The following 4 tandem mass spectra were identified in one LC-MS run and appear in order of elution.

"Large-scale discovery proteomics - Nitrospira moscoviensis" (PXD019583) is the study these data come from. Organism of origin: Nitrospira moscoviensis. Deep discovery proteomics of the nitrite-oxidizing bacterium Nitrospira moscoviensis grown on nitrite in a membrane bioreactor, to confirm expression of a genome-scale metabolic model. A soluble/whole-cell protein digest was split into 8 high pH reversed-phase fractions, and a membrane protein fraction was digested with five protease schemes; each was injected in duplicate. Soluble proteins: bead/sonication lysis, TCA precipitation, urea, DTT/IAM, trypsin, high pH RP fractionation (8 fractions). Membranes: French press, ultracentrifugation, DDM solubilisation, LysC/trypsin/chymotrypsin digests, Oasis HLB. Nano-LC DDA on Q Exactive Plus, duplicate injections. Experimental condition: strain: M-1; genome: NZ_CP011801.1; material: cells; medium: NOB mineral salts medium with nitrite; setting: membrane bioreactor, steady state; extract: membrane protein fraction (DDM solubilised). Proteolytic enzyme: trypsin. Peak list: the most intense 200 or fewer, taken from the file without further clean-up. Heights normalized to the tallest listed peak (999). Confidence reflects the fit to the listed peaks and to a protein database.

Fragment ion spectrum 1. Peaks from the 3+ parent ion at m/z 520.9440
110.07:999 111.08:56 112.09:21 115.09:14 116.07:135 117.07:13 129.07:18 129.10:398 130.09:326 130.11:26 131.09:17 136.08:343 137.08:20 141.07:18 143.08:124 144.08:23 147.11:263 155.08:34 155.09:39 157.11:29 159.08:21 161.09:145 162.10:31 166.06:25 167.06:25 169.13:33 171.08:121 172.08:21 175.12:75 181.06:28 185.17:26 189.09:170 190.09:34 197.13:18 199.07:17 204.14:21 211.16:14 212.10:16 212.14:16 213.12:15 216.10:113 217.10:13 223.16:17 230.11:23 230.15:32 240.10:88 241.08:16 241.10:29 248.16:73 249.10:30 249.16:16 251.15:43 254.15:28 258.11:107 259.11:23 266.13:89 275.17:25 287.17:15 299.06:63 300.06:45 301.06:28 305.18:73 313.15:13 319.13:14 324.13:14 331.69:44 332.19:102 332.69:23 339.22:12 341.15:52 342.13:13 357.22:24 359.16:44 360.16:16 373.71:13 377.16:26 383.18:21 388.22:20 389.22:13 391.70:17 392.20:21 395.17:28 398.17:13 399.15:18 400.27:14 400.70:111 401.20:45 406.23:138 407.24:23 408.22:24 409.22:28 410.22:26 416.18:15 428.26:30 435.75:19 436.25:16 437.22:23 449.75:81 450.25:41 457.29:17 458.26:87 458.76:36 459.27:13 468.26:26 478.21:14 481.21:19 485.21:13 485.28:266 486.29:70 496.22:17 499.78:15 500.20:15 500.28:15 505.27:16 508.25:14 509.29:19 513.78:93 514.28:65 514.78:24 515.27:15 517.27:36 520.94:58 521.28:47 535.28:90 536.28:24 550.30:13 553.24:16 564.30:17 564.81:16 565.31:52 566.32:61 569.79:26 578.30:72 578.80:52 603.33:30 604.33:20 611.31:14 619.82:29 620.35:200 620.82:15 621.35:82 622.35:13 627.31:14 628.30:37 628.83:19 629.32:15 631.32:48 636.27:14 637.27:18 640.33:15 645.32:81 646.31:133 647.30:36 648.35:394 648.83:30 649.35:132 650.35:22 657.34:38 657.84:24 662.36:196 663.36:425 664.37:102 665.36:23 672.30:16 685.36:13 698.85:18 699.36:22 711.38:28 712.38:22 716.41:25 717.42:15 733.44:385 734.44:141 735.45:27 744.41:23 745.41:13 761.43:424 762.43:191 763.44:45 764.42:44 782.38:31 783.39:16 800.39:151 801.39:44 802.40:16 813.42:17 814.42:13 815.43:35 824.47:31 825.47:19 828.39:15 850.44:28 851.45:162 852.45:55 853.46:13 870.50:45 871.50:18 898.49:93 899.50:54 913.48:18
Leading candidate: RVTAGYLHQETGTK
Match confidence: 99%
Modifications: none | Error: +2.9 ppm | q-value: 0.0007
What each peak is: 147.11 y1, 248.16 y2, 305.18 y3, 406.23 y4, 535.28 y5, 800.39 y7, 400.70 y7^2, 913.48 y8, 357.22 b3, 428.26 b4, 485.28 b5, 648.35 b6, 761.43 b7, 898.49 b8, 449.75 b8^2, 513.78 b9^2, 578.30 b10^2, 628.83 b11^2, 657.34 b12^2, 129.10 y1-H2O, 130.09 y1-NH3, 230.15 y2-H2O, 116.07 y2-NH3^2, 287.17 y3-H2O, 388.22 y4-H2O, 645.32 y6-H2O, 646.31 y6-NH3, 782.38 y7-H2O, 391.70 y7-H2O^2, 339.22 b3-H2O, 468.26 b5-NH3, 631.32 b6-NH3, 744.41 b7-NH3, 505.27 b9-NH3^2, 569.79 b10-NH3^2, 619.82 b11-H2O^2, 698.85 b13-H2O^2, 400.27 a4, 620.35 a6, 733.44 a7, 870.50 a8, 520.94 p^3, 129.07 internal AG, 141.07 internal TG-H2O, 159.08 internal TG, 212.10 internal TAG-H2O, 223.16 internal LH-CO, 230.11 internal TAG, 240.10 internal QE-H2O, 251.15 internal LH, 258.11 internal QE, 266.13 internal HQ, 341.15 internal QET-H2O, 359.16 internal QET, 377.16 internal HQE-H2O, 395.17 internal HQE, 416.18 internal QETG, 496.22 internal HQET, 508.25 internal LHQE, 110.07 Imm-H, 112.09 Imm-R-NH3, 136.08 Imm-Y, 111.08 Imm-H+i, 130.11 y1-H2O+i, 131.09 y1-NH3+i, 137.08 Imm-Y+i, 241.10 internal QE-H2O+i, 249.16 y2+i, 259.11 internal QE+i, 360.16 internal QET+i, 401.20 y7^2+i, 407.24 y4+i, 450.25 b8^2+i, 486.29 b5+i, 514.28 b9^2+i, 514.78 b9^2+2i, 521.28 p^3+i, 536.28 y5+i, 578.80 b10^2+i, 621.35 a6+i, 622.35 a6+2i, 649.35 b6+i, 650.35 b6+2i, 657.84 b12^2+i, 699.36 b13-H2O^2+i, 734.44 a7+i, 735.45 a7+2i, 745.41 b7-NH3+i, 762.43 b7+i, 763.44 b7+2i, 801.39 y7+i, 802.40 y7+2i, 871.50 a8+i, 899.50 b8+i

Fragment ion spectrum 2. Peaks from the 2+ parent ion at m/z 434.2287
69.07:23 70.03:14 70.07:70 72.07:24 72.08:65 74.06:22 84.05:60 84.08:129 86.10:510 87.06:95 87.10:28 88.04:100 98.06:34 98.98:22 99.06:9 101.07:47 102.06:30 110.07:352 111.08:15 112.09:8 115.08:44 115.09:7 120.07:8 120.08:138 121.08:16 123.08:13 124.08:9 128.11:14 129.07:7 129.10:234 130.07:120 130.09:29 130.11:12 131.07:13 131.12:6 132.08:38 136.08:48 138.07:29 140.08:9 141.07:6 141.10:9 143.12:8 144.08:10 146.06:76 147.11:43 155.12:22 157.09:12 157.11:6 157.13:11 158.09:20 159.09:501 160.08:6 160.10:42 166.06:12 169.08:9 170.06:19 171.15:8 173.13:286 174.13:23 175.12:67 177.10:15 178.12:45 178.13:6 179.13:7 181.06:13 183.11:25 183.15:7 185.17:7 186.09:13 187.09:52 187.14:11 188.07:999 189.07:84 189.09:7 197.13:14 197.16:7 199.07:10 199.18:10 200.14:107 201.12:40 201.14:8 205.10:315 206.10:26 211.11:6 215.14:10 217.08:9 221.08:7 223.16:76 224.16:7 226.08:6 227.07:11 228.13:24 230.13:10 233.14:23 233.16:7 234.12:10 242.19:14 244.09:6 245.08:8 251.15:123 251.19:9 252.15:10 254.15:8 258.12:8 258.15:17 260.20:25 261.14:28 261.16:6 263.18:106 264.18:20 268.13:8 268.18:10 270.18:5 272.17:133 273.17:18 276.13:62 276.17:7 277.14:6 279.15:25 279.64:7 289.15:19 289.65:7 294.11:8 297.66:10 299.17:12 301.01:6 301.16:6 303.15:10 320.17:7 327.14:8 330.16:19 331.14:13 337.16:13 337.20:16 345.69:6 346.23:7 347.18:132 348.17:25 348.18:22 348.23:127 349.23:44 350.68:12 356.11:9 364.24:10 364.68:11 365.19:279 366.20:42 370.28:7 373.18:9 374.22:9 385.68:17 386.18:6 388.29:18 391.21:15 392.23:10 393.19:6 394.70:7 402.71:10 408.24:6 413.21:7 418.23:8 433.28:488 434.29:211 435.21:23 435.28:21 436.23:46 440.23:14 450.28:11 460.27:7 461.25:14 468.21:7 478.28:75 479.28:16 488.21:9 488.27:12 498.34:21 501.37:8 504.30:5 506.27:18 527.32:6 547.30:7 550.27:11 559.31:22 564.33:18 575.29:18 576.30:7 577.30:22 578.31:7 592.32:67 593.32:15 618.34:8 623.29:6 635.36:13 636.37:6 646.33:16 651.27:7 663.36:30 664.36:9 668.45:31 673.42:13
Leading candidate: NLHINAW
Match confidence: 95%
Modifications: none | Error: +3.4 ppm | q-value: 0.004
What each peak is: 205.10 y1, 276.13 y2, 228.13 b2, 365.19 b3, 478.28 b4, 592.32 b5, 663.36 b6, 187.09 y1-H2O, 258.12 y2-H2O, 623.29 y5-NH3, 211.11 b2-NH3, 347.18 b3-H2O, 348.17 b3-NH3, 460.27 b4-H2O, 461.25 b4-NH3, 575.29 b5-NH3, 646.33 b6-NH3, 87.06 a1, 200.14 a2, 337.20 a3, 450.28 a4, 564.33 a5, 635.36 a6, 299.17 internal INA, 364.24 internal LHI, 436.23 internal HINA, 86.10 Imm-L/I, 110.07 Imm-H, 159.09 Imm-W, 87.10 Imm-L/I+i, 111.08 Imm-H+i, 160.10 Imm-W+i, 201.14 a2+i, 206.10 y1+i, 277.14 y2+i, 366.20 b3+i, 479.28 b4+i, 576.30 b5-NH3+i, 636.37 a6+i, 664.36 b6+i

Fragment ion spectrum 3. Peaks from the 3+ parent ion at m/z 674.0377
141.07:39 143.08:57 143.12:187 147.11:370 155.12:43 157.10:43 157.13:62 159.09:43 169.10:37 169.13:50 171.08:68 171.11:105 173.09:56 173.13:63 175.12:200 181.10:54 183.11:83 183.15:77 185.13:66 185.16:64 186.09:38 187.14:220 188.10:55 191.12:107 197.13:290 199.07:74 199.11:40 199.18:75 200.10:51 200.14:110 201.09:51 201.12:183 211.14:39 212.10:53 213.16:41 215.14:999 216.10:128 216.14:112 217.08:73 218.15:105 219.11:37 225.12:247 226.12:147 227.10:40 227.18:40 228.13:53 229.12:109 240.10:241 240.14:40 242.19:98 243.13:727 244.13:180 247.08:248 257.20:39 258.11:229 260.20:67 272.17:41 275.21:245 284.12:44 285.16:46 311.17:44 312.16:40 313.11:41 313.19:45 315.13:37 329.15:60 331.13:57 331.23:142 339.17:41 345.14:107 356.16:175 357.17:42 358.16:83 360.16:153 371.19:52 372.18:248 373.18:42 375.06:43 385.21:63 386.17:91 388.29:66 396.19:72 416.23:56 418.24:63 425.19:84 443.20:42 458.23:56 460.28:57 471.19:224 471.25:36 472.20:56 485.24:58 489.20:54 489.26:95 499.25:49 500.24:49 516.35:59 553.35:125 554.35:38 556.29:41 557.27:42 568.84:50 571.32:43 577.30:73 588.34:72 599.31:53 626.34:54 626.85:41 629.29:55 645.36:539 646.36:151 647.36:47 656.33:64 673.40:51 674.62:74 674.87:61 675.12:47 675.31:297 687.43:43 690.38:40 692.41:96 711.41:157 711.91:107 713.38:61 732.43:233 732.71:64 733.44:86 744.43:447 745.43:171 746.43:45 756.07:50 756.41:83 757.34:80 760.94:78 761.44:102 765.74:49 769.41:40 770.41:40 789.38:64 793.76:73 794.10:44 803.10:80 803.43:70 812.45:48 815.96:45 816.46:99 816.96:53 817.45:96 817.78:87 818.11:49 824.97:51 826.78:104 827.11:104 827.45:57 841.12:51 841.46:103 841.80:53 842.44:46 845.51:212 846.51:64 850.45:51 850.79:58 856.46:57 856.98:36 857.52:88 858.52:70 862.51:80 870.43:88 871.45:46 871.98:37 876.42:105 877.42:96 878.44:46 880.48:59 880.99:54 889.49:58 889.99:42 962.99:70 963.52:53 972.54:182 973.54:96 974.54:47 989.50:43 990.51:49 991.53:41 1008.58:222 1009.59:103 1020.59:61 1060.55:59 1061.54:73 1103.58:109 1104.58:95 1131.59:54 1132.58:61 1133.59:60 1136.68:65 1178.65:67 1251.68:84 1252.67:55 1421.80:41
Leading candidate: [Formyl]-TIEQVGLDKYLSEQIKK
Match confidence: 85%
Competing matches: something unlisted [15%]
Modifications: formylation on the N-terminus | Error: +1.2 ppm | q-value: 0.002
What each peak is: 147.11 y1, 275.21 y2, 388.29 y3, 516.35 y4, 732.43 y6, 845.51 y7, 1008.58 y8, 1136.68 y9, 568.84 y9^2, 1251.68 y10, 626.34 y10^2, 1421.80 y12, 711.41 y12^2, 760.94 y13^2, 824.97 y14^2, 889.49 y15^2, 243.13 b2, 372.18 b3, 500.24 b4, 599.31 b5, 656.33 b6, 769.41 b7, 257.20 y2-H2O, 815.96 y14-H2O^2, 816.46 y14-NH3^2, 880.48 y15-H2O^2, 225.12 b2-H2O, 215.14 a2, 285.16 internal QVG, 345.14 internal SEQ, 371.19 internal IEQ, 385.21 internal VGLD, 458.23 internal LSEQ, 216.14 a2+i, 373.18 b3+i, 711.91 y12^2+i, 733.44 y6+i, 761.44 y13^2+i, 816.96 y14-NH3^2+i, 846.51 y7+i, 880.99 y15-H2O^2+i, 889.99 y15^2+i, 1009.59 y8+i, 1252.67 y10+i

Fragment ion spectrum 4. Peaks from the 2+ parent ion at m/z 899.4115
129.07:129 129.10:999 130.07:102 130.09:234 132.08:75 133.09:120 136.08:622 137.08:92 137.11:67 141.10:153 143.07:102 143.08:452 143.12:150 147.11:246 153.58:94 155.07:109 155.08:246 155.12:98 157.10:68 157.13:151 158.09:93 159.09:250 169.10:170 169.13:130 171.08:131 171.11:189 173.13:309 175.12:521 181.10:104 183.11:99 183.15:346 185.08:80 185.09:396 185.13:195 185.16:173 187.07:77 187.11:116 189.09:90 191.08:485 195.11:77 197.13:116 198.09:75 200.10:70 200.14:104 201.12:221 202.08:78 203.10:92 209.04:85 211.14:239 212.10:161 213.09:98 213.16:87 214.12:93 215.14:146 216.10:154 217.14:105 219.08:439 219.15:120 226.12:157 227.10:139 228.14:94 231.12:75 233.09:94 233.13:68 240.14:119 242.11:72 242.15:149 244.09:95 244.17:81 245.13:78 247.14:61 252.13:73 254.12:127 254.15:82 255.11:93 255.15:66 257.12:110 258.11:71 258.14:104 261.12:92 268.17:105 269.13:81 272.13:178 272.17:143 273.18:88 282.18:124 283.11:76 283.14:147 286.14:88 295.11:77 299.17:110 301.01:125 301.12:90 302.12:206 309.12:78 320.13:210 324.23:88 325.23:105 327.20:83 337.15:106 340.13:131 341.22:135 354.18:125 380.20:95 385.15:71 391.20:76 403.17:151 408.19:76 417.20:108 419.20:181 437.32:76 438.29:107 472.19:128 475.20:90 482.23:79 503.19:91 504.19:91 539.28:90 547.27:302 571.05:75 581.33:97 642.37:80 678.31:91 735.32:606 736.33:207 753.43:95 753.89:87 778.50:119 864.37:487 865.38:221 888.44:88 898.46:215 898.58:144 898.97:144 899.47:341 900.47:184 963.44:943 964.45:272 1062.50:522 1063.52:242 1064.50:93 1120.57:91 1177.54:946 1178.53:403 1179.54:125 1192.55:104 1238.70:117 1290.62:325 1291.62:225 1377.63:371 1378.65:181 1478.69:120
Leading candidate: SMTTSLDVVEGMQFD[Dehydrated]R
Match confidence: 90%
Modifications: dehydration on D15 | Error: +0.6 ppm | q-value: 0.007
What each peak is: 175.12 y1, 419.20 y3, 547.27 y4, 678.31 y5, 735.32 y6, 864.37 y7, 963.44 y8, 482.23 y8^2, 1062.50 y9, 1177.54 y10, 1290.62 y11, 1377.63 y12, 1478.69 y13, 219.08 b2, 320.13 b3, 158.09 y1-NH3, 255.11 y2-NH3, 302.12 b3-H2O, 403.17 b4-H2O, 191.08 a2, 286.14 internal VEG, 504.19 internal MQFD[Dehydrated], 964.45 y8+i, 1178.53 y10+i, 1179.54 y10+2i, 1291.62 y11+i